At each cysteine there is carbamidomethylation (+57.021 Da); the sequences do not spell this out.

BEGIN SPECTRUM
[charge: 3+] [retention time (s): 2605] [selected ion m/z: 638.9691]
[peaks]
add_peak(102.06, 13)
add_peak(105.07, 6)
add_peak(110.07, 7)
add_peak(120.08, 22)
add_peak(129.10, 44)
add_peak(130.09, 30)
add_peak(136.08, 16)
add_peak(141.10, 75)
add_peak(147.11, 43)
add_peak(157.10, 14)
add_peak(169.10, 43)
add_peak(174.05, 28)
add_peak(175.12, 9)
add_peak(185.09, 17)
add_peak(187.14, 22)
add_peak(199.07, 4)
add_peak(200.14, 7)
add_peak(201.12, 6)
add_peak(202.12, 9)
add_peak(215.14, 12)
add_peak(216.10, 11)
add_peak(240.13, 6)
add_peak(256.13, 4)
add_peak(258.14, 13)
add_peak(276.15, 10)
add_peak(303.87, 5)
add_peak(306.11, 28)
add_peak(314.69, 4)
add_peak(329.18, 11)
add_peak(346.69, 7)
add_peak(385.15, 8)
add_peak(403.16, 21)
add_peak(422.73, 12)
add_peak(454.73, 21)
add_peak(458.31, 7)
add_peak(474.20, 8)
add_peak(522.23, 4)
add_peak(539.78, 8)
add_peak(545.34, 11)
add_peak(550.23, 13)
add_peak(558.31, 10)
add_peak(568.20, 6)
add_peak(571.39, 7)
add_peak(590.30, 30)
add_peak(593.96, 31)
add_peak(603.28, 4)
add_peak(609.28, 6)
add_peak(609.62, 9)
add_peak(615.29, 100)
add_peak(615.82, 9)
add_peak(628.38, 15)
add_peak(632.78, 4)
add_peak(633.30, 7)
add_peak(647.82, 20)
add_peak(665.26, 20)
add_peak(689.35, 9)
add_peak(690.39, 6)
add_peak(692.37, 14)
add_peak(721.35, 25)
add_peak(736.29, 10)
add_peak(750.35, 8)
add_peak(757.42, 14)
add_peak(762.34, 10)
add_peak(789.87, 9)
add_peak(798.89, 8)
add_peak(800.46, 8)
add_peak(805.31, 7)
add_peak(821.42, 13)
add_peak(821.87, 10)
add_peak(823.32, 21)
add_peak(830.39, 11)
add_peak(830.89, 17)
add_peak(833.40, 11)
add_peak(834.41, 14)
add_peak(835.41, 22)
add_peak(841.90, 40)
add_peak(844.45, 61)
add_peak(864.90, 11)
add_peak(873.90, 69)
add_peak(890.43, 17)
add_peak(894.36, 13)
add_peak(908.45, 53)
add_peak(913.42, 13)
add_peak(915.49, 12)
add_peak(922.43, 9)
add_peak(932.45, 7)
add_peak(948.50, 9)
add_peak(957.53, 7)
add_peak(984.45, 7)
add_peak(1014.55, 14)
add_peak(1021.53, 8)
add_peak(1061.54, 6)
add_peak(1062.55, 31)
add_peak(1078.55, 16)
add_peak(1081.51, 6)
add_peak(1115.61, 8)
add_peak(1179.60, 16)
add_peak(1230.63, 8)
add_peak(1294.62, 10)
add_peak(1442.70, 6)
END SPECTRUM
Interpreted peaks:
- y1 +K, 147.11
- y2 +E, 276.15
- y4 +RL, 545.34
- y5 +M[Oxidation], 692.37
- y5++, 346.69
- y6 +E, 821.42
- y7 +S, 908.45
- y7++, 454.73
- y8 +L, 1021.53
- y9 +G, 1078.55
- y9++, 539.78
- y10 +T, 1179.60
- y10++, 590.30
- y11 +D, 1294.62
- y11++, 647.82
- y12++ +F, 721.35
- y13++ +W[Dioxidation], 830.39
- y14++ +S, 873.90
- y15++ +P, 922.43
- y15+++, 615.29
- b2 +AP, 169.10
- b3 +S, 256.13
- b4 +W[Dioxidation], 474.20
- b6 +FD, 736.29
- b8 +TG, 894.36
- y1-H2O, 129.10
- y1-NH3, 130.09
- y2-H2O, 258.14
- y5-CH4SO, 628.38
- y5-CH4SO++, 314.69
- y6-CH4SO, 757.42
- y7-CH4SO, 844.45
- y7-H2O, 890.43
- y7-CH4SO++, 422.73
- y8-CH4SO, 957.53
- y9-CH4SO, 1014.55
- y10-CH4SO, 1115.61
- y10-CH4SO++, 558.31
- y11-CH4SO, 1230.63
- y11-CH4SO++, 615.82
- y13-NH3++, 821.87
- y14-CH4SO++, 841.90
- y14-H2O++, 864.90
- y15-H2O++, 913.42
- a2, 141.10
- PS-CO internal, 157.10
- PS internal, 185.09
- LS internal, 201.12
- SW[Dioxidation] internal, 306.11
- PSW[Dioxidation]-H2O internal, 385.15
- PSW[Dioxidation] internal, 403.16
- PSW[Dioxidation]F internal, 550.23
- SW[Dioxidation]FD internal, 568.20
- PSW[Dioxidation]FD internal, 665.26
- imm. E, 102.06
- imm. F, 120.08
- y13++ M+1, 830.89
Leading candidate: APSW[Dioxidation]FDTGLSEM[Oxidation]RLEK, probability 0.90
Intensity explained: 72%; Source protein: Alpha-crystallin B chain (CRYAB, P02511); Species: Homo sapiens

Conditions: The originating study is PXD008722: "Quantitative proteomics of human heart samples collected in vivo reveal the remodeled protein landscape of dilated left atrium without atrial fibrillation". The sample was prepared from Homo sapiens. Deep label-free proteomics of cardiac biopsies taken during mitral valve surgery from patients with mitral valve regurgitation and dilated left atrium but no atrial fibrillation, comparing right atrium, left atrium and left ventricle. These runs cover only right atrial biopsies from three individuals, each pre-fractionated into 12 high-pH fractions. Experimental condition: material: right atrium biopsy; clinical group: mitral valve regurgitation; fraction: 4. Enzymatic digestion was performed using trypsin. Mass spectrometer Q Exactive, fragmentation HCD.